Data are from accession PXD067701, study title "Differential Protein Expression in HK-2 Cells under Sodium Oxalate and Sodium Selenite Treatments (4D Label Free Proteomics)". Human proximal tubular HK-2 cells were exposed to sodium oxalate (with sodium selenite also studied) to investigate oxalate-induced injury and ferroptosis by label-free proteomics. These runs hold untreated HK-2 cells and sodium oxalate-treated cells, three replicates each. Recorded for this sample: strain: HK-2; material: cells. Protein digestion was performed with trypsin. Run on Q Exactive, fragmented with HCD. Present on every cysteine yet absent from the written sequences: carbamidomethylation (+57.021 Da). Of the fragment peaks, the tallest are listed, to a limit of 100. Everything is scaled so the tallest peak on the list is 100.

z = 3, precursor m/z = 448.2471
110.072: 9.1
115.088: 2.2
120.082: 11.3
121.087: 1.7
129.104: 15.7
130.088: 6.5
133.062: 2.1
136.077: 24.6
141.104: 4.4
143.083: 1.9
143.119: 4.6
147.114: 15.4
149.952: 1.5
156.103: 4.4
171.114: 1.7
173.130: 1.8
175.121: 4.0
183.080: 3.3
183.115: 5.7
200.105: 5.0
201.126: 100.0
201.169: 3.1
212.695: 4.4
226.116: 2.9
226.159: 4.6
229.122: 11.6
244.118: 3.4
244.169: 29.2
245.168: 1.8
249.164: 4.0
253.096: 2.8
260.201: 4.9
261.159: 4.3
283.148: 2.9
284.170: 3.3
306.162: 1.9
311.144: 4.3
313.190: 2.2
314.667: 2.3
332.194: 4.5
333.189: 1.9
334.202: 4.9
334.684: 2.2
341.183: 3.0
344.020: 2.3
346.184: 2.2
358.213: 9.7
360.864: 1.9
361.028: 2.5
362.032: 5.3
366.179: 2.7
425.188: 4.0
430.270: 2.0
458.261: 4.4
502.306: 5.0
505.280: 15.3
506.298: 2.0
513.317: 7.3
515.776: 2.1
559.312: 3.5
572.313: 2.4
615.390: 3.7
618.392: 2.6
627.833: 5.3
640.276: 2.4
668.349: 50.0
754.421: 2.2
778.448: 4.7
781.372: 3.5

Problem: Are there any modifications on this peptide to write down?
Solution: No modification to report.

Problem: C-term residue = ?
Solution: Lysine, symbol K.

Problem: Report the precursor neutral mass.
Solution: It is 1341.719 Da, since (m/z − 1.00728) × 3 gives that value.

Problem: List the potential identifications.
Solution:
- AQIDHYLGLANK (prob. 99%)

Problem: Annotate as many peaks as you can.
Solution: imm H 110.07; y1-H2O 129.10; y1-NH3 130.09; imm Y 136.08; y1 147.11; b2-NH3 183.08; b2 200.11; y2 261.16; b3 313.19; y3 332.19; int. IDH 366.18; y8²⁺ 458.26; y5 502.31; y9²⁺ 515.78; y10²⁺ 572.31; y6 615.39; y11-NH3²⁺ 627.83; y7 778.45

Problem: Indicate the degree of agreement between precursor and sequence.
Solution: The expected m/z is 448.2420, making the error +11.4 ppm.

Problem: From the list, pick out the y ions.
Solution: y1, y2, y3, y5, y6, y7, y8, y9 and y10.

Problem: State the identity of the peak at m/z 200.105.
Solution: m/z 200.105: b2, the first 2 residues (AQ), charge 1+.